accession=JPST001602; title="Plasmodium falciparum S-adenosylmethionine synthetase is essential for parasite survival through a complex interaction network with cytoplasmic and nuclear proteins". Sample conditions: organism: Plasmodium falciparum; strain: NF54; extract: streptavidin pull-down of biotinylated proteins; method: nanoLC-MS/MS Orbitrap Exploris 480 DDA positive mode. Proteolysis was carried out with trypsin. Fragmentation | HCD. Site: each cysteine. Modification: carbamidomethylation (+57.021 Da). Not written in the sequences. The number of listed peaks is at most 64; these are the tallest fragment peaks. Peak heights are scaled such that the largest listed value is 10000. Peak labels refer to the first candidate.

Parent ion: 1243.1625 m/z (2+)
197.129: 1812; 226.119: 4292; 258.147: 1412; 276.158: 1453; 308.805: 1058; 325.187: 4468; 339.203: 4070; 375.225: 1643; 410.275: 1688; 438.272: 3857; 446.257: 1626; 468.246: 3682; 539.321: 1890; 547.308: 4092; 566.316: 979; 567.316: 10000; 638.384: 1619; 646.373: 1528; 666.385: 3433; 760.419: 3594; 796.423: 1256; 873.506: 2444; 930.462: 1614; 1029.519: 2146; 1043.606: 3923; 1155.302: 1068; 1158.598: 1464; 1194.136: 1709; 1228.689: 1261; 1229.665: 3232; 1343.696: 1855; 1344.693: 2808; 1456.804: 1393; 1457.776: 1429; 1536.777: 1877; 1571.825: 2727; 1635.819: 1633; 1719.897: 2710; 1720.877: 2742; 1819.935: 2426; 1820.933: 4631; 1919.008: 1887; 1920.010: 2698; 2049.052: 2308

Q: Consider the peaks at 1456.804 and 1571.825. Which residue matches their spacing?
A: A residue mass of 115.027, that of aspartate (D), matches the observed gap of 115.021.

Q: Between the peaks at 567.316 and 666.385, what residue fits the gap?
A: The match is valine (V): gap 99.069, residue mass 99.068.

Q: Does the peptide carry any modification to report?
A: Modifications to report: none.

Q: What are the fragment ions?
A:
y2 +EK 276.16
y3 +V 375.23
y4 +A 446.26
y5 +T 547.31
y6 +V 646.37
y7 +N 760.42
y8 +L 873.51
y10 +GI 1043.61
y12 +AN 1228.69
y13 +D 1343.70
y14 +I 1456.80
y15 +D 1571.83
y17 +TF 1819.94
y18 +V 1919.01
b2 +VP 197.13
b3 +Q 325.19
b4 +I 438.27
b5 +E 567.32
b6 +V 666.39
b9 +TFD 1029.52
y2-H2O 258.15
a4 410.28
a5 539.32
a6 638.38
int PQ 226.12
int PQI 339.20
int PQIE 468.25
y13 iso1 1344.69
y17 iso1 1820.93
y18 iso1 1920.01

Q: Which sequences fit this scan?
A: VPQIEVTFDIDANGILNVTAVEK
Conf.: 99%

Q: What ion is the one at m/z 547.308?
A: m/z 547.308: y5, the last 5 residues (TAVEK), charge 1+.

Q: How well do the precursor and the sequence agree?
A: The calculated m/z comes out at 1243.1629, for an error of -0.3 ppm.